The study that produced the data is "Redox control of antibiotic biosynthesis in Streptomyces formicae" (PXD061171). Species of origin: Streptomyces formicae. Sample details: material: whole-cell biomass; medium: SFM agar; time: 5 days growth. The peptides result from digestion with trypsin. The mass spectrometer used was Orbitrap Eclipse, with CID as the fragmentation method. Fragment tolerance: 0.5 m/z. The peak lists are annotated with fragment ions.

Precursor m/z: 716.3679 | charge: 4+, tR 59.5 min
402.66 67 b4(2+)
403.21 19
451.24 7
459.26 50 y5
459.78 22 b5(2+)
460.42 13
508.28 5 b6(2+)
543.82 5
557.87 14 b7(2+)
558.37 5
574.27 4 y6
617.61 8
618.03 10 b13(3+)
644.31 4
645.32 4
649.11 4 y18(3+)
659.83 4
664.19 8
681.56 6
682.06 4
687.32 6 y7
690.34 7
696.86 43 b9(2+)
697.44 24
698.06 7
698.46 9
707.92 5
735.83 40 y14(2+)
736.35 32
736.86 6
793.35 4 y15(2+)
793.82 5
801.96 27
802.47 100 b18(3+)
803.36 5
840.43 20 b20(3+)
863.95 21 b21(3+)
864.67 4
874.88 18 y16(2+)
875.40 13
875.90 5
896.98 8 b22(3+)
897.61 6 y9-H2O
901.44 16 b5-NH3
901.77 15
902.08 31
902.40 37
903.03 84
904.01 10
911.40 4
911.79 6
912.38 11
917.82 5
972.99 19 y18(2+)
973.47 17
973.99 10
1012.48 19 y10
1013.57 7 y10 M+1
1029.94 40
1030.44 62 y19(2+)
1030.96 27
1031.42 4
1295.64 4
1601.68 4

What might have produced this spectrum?
1) [TMTpro]-VREDNPVYDAC[Carbamidomethyl]ARPVELDGGAVR [high, 99%]

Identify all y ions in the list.
y5, y6, y7, y10, y14, y15, y16, y18 and y19.

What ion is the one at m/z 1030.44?
The ion observed at m/z 1030.44 is y19(2+). It represents the last 19 residues (NPVYDACARPVELDGGAVR), charge 2+.

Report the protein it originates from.
CO dehydrogenase accessory protein CooC (Nickel insertion) (KY5_4349c, A0A291QCY7), residues 98 to 120.

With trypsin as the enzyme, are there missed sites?
After R2; 1 in total.